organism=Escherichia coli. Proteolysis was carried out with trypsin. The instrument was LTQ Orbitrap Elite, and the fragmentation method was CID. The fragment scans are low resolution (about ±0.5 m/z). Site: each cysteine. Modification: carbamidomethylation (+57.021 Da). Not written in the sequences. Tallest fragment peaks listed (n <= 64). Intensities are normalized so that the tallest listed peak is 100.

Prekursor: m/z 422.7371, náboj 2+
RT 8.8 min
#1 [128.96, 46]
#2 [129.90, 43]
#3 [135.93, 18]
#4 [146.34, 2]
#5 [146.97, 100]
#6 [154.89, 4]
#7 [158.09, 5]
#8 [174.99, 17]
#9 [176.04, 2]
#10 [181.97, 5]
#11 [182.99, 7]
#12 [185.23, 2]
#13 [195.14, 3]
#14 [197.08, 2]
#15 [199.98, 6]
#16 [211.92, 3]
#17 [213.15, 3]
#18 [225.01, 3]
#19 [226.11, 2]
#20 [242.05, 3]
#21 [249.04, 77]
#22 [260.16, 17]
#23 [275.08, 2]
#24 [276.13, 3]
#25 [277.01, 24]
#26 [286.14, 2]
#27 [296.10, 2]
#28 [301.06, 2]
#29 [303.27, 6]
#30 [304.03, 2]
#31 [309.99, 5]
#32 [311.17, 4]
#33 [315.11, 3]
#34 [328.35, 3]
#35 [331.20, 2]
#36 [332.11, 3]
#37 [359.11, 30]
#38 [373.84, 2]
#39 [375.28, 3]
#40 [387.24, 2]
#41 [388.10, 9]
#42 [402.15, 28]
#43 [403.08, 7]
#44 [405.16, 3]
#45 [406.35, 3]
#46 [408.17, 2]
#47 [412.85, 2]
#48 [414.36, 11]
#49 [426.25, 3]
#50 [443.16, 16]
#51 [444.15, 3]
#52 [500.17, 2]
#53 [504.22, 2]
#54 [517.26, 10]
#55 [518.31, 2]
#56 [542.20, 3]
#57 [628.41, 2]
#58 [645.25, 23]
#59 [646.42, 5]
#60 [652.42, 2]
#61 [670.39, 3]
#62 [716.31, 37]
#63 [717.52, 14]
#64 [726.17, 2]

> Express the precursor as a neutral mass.
Subtract 1.00728 from the m/z and multiply the result by 2: 843.460 Da.

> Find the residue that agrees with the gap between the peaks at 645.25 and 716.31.
The spacing comes out at 71.06. That corresponds to alanine (A), residue mass 71.04.

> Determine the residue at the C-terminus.
Arginine, written R.

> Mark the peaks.
- 716.31: y6
- 359.11: y6++
- 402.15: y3
- 645.25: y5
- 174.99: y1
- 443.16: b4
- 517.26: y4
- 403.08: y3 iso1
- 182.99: b2-NH3
- 158.09: y1-NH3
- 646.42: y5 iso1
- 181.97: b2-H2O
- 444.15: b4 iso1
- 542.20: b5
- 670.39: b6
- 518.31: y4 iso1

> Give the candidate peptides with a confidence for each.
{"KAQDVQR": "99%"}